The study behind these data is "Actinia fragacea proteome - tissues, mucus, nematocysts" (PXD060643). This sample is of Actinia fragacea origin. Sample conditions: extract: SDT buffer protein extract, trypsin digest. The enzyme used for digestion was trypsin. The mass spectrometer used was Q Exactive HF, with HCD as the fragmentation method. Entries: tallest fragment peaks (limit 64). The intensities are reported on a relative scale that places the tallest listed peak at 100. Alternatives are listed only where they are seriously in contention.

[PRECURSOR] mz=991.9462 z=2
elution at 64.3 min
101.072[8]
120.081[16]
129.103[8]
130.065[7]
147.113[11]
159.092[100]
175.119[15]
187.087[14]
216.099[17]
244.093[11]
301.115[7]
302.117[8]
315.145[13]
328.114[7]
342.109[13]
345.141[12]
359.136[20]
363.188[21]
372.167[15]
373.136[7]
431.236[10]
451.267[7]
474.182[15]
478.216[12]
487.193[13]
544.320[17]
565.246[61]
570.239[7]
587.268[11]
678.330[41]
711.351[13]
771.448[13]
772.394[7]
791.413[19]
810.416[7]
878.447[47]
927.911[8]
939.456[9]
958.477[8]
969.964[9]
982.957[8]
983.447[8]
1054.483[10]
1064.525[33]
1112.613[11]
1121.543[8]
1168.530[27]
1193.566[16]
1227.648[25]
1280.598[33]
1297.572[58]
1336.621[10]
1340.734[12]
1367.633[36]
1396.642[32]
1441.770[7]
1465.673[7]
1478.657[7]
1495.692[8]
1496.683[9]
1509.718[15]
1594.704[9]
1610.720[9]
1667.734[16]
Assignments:
175.119 y1
451.267 y3
711.351 y5
810.416 y6
939.456 y7
1054.483 y8
1168.530 y9
1297.572 y10
1396.642 y11
1509.718 y12
216.099 b2
345.141 b3
474.182 b4
587.268 b5
328.114 b3-NH3
570.239 b5-NH3
982.957 parent-H2O(2+)
983.447 parent-NH3(2+)
373.136 internal NEE
Call: TNEELVENDEVMEYLR
Match probability: 90%
Mods: none
Calculated monoisotopic mass: 1981.8939 Da
Precursor error: -8.1 ppm
Share of listed intensity explained: 27%
Bond coverage: 12 of 15
Stretches of unproven order: T1-N2, M12-E13, Y14-L15